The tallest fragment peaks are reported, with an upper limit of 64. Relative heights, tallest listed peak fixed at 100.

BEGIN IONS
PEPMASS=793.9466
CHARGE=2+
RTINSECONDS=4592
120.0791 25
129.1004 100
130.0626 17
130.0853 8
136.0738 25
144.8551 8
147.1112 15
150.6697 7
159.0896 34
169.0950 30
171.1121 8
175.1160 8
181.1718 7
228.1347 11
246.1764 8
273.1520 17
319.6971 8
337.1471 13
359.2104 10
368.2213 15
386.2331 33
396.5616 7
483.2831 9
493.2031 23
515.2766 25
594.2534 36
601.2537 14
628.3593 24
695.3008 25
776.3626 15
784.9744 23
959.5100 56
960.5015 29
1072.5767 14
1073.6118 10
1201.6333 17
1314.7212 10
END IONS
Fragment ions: 147.1112 y1 +K, 246.1764 y2 +V, 959.5100 y8, 1201.6333 y10 +EL, 1314.7212 y11 +I, 273.1520 b3 +SGK, 386.2331 b4 +I, 515.2766 b5 +E, 628.3593 b6 +L, 129.1004 y1-H2O, 130.0853 y1-NH3, 368.2213 b4-H2O, 601.2537 internal PTWTD, 159.0896 imm. W
Call: SGKIELPTWTDIVK
Reliability: 90%
Modifications: none
Formula: C73H119N17O22
Bond coverage: 6 of 13
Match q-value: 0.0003
Measured neutral mass: 1585.879 Da

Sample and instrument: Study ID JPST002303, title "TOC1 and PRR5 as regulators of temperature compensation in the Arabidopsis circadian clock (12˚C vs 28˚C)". Organism: Arabidopsis thaliana. Peptides were produced with trypsin as the protease. Acquired on Orbitrap Exploris 480 with HCD.